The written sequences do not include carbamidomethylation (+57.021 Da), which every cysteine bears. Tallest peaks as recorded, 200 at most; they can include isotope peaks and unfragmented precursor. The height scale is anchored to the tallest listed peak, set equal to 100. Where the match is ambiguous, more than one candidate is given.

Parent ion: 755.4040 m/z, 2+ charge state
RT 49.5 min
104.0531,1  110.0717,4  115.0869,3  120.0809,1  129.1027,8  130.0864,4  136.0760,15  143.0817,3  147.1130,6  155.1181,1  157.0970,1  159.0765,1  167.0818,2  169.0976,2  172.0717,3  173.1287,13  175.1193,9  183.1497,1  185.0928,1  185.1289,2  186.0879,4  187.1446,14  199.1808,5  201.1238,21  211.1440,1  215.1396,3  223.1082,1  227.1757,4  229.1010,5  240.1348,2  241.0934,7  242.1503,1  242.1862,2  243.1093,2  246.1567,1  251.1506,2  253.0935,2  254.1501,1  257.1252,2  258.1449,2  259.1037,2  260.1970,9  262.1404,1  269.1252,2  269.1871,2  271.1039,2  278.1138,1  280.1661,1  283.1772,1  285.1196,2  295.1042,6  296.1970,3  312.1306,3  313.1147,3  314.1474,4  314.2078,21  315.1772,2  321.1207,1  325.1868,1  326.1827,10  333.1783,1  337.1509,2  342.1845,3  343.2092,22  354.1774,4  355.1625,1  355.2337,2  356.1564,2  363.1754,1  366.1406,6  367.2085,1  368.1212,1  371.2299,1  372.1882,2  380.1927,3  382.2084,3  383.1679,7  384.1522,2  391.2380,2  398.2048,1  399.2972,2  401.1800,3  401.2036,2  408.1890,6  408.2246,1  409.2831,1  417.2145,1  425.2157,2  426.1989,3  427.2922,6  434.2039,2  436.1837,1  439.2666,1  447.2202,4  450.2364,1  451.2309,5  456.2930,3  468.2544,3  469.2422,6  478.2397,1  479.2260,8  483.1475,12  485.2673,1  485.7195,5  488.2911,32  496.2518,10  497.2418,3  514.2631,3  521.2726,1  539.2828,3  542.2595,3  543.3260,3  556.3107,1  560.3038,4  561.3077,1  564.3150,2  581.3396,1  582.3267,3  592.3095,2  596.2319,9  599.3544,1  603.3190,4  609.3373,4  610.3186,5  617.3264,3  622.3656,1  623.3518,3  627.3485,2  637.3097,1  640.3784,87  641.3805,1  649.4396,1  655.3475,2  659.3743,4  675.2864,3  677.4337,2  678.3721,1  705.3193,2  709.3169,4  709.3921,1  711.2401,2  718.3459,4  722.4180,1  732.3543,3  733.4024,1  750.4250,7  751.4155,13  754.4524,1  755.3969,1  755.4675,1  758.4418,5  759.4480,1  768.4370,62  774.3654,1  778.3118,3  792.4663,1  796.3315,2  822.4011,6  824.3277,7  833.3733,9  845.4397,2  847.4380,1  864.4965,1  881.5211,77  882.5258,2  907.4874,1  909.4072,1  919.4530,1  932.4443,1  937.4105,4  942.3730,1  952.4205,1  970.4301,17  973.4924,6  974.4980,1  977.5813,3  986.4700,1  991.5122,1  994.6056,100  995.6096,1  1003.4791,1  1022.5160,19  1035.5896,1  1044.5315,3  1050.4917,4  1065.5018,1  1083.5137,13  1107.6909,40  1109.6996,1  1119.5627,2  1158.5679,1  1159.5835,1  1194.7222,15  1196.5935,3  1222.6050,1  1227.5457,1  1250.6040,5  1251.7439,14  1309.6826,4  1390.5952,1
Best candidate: TVLILHDDDPMLK (confidence 99%)
Modifications: none | Elemental formula: C67H112N16O21S | Calculated monoisotopic mass: 1508.7909 Da | Precursor error: +1.7 ppm | Intensity explained: 24% | Backbone bonds with an ion: 11 of 12 | Precursor neutral mass: 1508.793 Da
Peak identities:
- y4, 488.2911
- b3, 314.2078
- b2, 201.1238
- b9, 1022.5160
- y8, 970.4301
- y9, 1083.5137
- a2, 173.1287
- internal HDDD, 483.1475
- y7, 833.3733
- y2, 260.1970
- y1-H2O, 129.1027
- y7-H2O^2, 408.1890
- y1, 147.1130
- b4, 427.2922
- b11, 1250.6040
- y8^2, 485.7195
- y11, 1309.6826
- y1-NH3, 130.0864
- imm(H), 110.0717
- y5, 603.3190
- y6, 718.3459
- y9^2, 542.2595
- y10, 1196.5935
- internal PML, 342.1845
- b3-H2O, 296.1970
- a4, 399.2972
- y3, 391.2380
- b10, 1119.5627
- y11^2, 655.3475
- y2-H2O, 242.1862
- b6, 677.4337
- internal HDD, 368.1212
- b8, 907.4874
- b4-H2O, 409.2831
- a6, 649.4396
- b7, 792.4663
- y9-H2O, 1065.5018
- y8-H2O, 952.4205
- imm(M), 104.0531
Another precursor seems to contribute: AANGSILIQPSIPAR (2+), giving b2 143.0817, y1 175.1193, y2 246.1567, b3 257.1252, b4 314.1474, y3 343.2092, b5 401.1800, y4 456.2930, b6 514.2631, y5 543.3260, b7 627.3485, y6 640.3784, y7 768.4370, y8 881.5211, y9 994.6056, y10 1107.6909, y11 1194.7222, y12 1251.7439

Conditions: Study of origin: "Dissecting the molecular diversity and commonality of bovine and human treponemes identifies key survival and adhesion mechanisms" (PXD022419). Digestion of the proteins employed trypsin. These spectra were measured on Q Exactive.